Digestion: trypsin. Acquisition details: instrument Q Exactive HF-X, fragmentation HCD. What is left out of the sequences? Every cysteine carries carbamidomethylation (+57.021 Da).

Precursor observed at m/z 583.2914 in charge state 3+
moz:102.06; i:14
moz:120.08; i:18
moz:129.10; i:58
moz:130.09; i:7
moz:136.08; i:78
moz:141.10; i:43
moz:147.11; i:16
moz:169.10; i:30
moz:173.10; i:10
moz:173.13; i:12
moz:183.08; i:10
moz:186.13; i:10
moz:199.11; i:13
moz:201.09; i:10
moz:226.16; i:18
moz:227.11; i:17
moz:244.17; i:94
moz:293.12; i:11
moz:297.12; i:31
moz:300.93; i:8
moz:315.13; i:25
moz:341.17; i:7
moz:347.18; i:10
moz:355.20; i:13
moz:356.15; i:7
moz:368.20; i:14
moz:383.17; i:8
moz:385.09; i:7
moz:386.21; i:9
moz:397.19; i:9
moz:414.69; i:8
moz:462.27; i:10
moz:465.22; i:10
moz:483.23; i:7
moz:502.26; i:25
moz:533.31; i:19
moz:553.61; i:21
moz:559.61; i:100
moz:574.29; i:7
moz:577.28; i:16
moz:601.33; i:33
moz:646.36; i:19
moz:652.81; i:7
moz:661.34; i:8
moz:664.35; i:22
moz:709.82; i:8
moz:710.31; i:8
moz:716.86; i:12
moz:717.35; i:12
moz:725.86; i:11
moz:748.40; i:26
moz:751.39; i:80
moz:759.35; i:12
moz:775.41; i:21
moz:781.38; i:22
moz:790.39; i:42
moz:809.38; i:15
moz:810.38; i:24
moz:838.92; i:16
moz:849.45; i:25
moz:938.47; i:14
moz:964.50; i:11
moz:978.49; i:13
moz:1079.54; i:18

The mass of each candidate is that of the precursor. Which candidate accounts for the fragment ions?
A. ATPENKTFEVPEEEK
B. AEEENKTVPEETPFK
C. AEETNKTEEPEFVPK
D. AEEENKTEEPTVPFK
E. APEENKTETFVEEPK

Answer: E
The b and y ion matches total 3 for A, 3 for B, 4 for C, 3 for D and 13 for E.

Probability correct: 0.99
Marked peaks: 102.06 is E immonium; 120.08 is F immonium; 129.10 is y1-H2O; 130.09 is y1-NH3; 141.10 is a2; 147.11 is y1; 169.10 is b2; 226.16 is y2-H2O; 244.17 is y2; 355.20 is y3-H2O; 356.15 is int(PEE); 502.26 is y4; 559.61 is y14^3; 601.33 is y5; 661.34 is y11^2; 716.86 is y12-H2O^2; 717.35 is y12-NH3^2; 725.86 is y12^2; 748.40 is y6; 781.38 is y13-H2O^2; 790.39 is y13^2; 838.92 is y14^2; 849.45 is y7; 978.49 is y8; 1079.54 is y9